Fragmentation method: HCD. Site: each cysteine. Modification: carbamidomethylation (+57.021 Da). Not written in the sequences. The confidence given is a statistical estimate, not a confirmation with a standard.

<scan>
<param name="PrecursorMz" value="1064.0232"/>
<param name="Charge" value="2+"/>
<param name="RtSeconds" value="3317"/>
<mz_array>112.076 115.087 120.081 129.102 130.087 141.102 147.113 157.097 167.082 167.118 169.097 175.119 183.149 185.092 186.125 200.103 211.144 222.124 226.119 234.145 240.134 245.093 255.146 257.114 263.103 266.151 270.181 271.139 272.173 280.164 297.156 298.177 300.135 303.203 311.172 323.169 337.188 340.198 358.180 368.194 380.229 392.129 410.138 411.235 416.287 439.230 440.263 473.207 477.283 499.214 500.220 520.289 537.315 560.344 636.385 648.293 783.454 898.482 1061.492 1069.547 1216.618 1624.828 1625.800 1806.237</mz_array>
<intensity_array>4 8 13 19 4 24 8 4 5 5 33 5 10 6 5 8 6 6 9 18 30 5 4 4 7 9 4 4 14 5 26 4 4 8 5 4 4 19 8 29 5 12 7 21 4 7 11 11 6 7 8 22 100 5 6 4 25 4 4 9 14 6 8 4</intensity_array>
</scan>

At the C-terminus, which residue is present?
The residue is arginine (R).

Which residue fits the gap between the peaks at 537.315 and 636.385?
Delta = 99.070; match: valine (V) (residue mass 99.068).

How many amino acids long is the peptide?
It contains 21 residues.

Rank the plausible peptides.
APAAGAPLM[Oxidation]DFGNDFVPPAPR (prob. 99%)

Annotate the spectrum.
Imm-F 120.08; a2 141.10; b2 169.10; y1 175.12; internal PL-28 183.15; internal AAG 200.10; internal PL 211.14; b3-18 222.12; internal GAP 226.12; b3 240.13; y2-17 255.15; internal DF 263.10; internal PPA 266.15; internal AAGA 271.14; y2 272.17; internal PAAG 297.16; b4 311.17; a5 340.20; internal PLM[Oxidation] 358.18; b5 368.19; internal M[Oxidation]DF 410.14; a6 411.24; b6 439.23; y4 440.26; internal PLM[Oxidation]D 473.21; y5-17 520.29; y5 537.32; y6 636.39; y7 783.45; y8 898.48; y10 1069.55; y11 1216.62